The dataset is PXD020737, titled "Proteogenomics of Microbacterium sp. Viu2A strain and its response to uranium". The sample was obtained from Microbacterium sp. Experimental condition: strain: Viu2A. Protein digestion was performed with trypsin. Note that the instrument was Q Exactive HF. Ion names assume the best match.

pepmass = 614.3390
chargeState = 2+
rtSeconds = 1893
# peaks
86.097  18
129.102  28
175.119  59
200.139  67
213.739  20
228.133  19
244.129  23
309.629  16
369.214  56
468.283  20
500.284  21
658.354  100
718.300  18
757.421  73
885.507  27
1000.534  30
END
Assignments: 175.119 y1 +R, 500.284 y4 +PID, 658.354 y6 +GT, 757.421 y7 +V, 885.507 y8 +K, 1000.534 y9 +D, 228.133 b2 +NI, 200.139 a2, 244.129 internal-DK, 369.214 internal-GTPI, 86.097 immonium L/I
Likeliest peptide: NIDKVGTPIDR
Match confidence: high
Chemical formula: C52H90N16O18 | Calculated mass: 1226.6619 Da | Bonds covered: 6 of 10 | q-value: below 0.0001 | Measured neutral mass: 1226.663 Da